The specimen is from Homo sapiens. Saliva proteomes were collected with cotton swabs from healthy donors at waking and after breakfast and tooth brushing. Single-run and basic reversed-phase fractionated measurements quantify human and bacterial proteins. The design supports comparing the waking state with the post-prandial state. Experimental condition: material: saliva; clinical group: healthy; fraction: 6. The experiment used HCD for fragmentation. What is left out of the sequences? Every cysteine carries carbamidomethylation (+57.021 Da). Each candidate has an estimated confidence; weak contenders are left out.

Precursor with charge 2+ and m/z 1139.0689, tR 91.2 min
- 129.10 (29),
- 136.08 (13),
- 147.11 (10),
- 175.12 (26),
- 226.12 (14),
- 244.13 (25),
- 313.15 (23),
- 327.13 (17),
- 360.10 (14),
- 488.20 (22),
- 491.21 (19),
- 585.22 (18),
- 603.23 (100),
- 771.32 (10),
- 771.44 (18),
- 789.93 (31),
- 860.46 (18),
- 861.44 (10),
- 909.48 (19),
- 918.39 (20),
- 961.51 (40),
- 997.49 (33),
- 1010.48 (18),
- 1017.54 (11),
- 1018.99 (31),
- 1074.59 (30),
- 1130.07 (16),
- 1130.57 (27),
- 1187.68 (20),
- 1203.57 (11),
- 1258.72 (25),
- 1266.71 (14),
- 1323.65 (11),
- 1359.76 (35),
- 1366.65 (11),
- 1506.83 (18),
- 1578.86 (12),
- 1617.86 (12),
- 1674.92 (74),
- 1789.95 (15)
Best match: N[Deamidated]EDKDPAFTALLTTQTQVQR
Chance of being right: 99%
Mods: deamidation on N1; Calculated monoisotopic mass: 2276.1285 Da; Intensity explained: 61%; Species: Homo sapiens; Neutral mass: 2276.123 Da; Residues whose order the peaks leave open: N1-D3, P6-A7, T14-Q19
Marked peaks: y1 175.12 | y7 860.46 | y8 961.51 | y9 1074.59 | y10 1187.68 | y11 1258.72 | y12 1359.76 | y13 1506.83 | y15 1674.92 | y16 1789.95 | b3 360.10 | b4 488.20 | b5 603.23 | b7 771.32 | b8 918.39 | b11 1203.57 | b5-H2O 585.22 | p-H2O(2+) 1130.07 | p-NH3(2+) 1130.57 | int(DK) 244.13